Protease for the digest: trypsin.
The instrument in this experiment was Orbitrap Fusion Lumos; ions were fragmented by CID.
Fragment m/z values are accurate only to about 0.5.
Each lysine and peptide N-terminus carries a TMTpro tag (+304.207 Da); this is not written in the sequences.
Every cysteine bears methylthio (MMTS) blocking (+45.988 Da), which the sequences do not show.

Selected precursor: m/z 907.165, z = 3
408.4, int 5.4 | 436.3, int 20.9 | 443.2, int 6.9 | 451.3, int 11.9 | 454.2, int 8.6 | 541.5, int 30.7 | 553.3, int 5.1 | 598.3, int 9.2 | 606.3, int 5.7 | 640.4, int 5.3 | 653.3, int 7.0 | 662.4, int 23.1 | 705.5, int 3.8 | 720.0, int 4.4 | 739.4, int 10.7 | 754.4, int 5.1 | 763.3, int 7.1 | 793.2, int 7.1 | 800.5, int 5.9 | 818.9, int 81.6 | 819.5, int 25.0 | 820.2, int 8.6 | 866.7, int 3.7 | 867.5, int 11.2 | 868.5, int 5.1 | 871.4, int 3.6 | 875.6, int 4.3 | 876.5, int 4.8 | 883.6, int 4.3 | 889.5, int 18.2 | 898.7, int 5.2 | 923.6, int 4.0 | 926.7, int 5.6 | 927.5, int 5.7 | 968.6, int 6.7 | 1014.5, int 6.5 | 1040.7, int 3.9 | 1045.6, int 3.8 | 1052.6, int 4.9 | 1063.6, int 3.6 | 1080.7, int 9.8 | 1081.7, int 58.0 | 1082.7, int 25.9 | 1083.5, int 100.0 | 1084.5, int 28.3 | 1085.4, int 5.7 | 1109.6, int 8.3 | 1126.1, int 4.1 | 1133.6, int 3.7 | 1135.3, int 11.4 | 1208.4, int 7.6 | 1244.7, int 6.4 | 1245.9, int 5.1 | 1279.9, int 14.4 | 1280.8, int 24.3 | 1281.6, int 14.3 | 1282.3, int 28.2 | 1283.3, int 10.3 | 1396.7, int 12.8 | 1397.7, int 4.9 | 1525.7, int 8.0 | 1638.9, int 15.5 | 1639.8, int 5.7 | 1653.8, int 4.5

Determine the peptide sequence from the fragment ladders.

The precursor ion at m/z 907.165 carries charge 3+, so its neutral mass is 2718.473 Da.

The y ions, taken from the C-terminus, build up from water plus a proton (19.018):
y1 451.3: +432.3 = K(+304.21)
y2 883.6: +432.3 = K(+304.21)
y4 1081.7: +198.1 = maybe P + T, or V + V; order not shown
Step from the last y ion to MH+: 1637.8 = a stretch that the mass alone does not identify

b series, N-terminal end first, starting from the mass of a proton (1.007):
b1 454.2: +453.2 = C(+45.99) with the terminal +304.21
b2 553.3: +99.1 = V
b3 640.4: +87.1 = S
b4 739.4: +99.0 = V
b5 867.5: +128.1 = Q
b6 968.6: +101.1 = T
b7 1083.5: +114.9 = D
b 1396.7: +313.2 = a stretch that the mass alone does not identify
b 1525.7: +129.0 = E
b 1638.9: +113.2 = L/I

So far the sequence reads CVSVQTD{313.2}EL{198.1}KK, with masses in place of the unread parts. Mass does not tell L from I, so L stands for either.

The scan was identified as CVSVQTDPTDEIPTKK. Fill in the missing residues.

313.2 Da is PTD, whose residues add up to 313.127.
198.1 Da is PT, whose residues add up to 198.100.
Peptide mass: 2718.475 Da (calculated).

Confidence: 99%
Peaks accounted for: y1 at 451.3, b1 at 454.2, y4²⁺ at 541.5, b2 at 553.3, y5²⁺ at 598.3, b3 at 640.4, y6²⁺ at 662.4, y7²⁺ at 720.0, b4 at 739.4, b11-H2O²⁺ at 754.4, b11²⁺ at 763.3, y9²⁺ at 818.9, b12²⁺ at 820.2, b5 at 867.5, y10²⁺ at 876.5, y2 at 883.6, b6 at 968.6, y13²⁺ at 1040.7, y4 at 1081.7, y4 isotope at 1082.7, b7 at 1083.5, b7 isotope at 1084.5, b15-H2O²⁺ at 1126.1, y15²⁺ at 1133.6, b15²⁺ at 1135.3, b10 at 1396.7, b10 isotope at 1397.7, b11 at 1525.7, b12 at 1638.9, b12 isotope at 1639.8